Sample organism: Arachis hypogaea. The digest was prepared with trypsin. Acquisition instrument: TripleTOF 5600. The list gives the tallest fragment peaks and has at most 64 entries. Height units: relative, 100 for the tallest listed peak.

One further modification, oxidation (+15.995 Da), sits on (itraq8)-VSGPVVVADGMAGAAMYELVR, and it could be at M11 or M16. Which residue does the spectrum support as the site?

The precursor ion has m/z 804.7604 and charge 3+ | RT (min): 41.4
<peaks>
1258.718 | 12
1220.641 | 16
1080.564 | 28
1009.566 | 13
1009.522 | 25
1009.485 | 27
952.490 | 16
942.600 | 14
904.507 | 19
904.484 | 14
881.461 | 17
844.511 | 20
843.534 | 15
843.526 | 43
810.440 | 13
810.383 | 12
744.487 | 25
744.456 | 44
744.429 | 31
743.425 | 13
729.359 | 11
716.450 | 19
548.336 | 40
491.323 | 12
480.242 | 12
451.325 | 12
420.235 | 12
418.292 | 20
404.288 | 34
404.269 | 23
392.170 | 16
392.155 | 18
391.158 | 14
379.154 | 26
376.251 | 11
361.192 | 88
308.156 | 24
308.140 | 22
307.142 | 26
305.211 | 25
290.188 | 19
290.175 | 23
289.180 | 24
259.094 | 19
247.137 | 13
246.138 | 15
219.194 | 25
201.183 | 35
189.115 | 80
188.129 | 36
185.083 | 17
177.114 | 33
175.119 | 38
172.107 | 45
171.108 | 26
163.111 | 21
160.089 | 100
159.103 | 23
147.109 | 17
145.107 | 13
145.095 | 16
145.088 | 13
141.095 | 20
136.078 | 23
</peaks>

The residue carrying it is M11: (itraq8)-VSGPVVVADGM(ox)AGAAMYELVR. y7 at 881.461, y9 at 1009.522 and y10 at 1080.564 will fit M11 but will not fit M16.

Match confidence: 0.99
Identified fragments:
ion	m/z
imm Y	136.078
y1	175.119
b1	404.288
b2	491.323
b3	548.336
b5	744.456
b6	843.526
y7	881.461
b7	942.600
y8	952.490
y9	1009.522
y10	1080.564